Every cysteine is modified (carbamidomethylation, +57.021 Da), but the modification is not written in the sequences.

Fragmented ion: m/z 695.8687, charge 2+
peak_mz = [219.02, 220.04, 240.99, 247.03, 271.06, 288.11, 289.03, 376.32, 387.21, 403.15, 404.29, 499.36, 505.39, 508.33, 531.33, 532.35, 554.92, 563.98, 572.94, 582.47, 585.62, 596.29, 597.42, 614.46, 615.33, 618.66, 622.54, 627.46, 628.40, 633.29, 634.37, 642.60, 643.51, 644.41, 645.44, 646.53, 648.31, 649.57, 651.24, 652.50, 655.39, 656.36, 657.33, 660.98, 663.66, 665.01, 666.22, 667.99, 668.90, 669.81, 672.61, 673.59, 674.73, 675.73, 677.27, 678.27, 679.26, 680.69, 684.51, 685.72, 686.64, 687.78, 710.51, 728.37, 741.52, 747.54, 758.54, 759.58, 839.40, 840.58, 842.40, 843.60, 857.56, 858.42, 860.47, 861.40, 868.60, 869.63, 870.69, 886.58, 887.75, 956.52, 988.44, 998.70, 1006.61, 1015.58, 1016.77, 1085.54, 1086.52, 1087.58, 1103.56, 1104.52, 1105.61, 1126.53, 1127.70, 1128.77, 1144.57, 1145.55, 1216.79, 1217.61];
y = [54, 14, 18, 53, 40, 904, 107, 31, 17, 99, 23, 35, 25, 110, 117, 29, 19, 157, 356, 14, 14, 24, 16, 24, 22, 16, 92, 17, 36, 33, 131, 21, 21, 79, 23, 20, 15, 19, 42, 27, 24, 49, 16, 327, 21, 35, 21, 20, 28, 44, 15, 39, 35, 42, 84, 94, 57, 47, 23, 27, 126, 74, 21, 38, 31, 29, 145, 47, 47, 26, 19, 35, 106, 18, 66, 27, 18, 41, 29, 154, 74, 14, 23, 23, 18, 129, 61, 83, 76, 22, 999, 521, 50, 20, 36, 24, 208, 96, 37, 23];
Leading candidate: FVEEQNLKDLR, probability 99%
Modifications: none
Mass error: -1.7 ppm
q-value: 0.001
Source protein: 6-phosphofructo-2-kinase/fructose-2, 6-biphosphatase 3 splice variant 2 (Pfkfb3, A7UAK5)
Protein positions: 285-295
Protein's organism: Mus musculus
Precursor neutral mass: 1389.723 Da
Order taken from the database: L10-R11
Interpreted peaks:
| m/z | ion |
|---|---|
| 288.11 | y2 |
| 376.32 | b3 |
| 403.15 | y3 |
| 404.29 | y3 M+1 |
| 508.33 | y8²⁺ |
| 531.33 | y4 |
| 532.35 | y4 M+1 |
| 563.98 | y9-H2O²⁺ |
| 572.94 | y9²⁺ |
| 622.54 | y10²⁺ |
| 633.29 | b5 |
| 644.41 | y5 |
| 645.44 | y5 M+1 |
| 686.64 | precursor-H2O²⁺ |
| 741.52 | y6-NH3 |
| 758.54 | y6 |
| 759.58 | y6 M+1 |
| 842.40 | b7-H2O |
| 860.47 | b7 |
| 861.40 | b7 M+1 |
| 886.58 | y7 |
| 887.75 | y7 M+1 |
| 988.44 | b8 |
| 1015.58 | y8 |
| 1016.77 | y8 M+1 |
| 1085.54 | b9-H2O |
| 1103.56 | b9 |
| 1104.52 | b9 M+1 |
| 1126.53 | y9-H2O |
| 1144.57 | y9 |
| 1145.55 | y9 M+1 |

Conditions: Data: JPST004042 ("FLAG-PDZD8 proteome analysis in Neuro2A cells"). Sample from Mus musculus. Sample conditions: strain: Neuro2A; material: cells; extract: anti-FLAG immunoprecipitate, SDS-PAGE separated. Proteins were digested with trypsin. Instrument used: LTQ Orbitrap. MS2 resolution: low (0.5 m/z tolerance).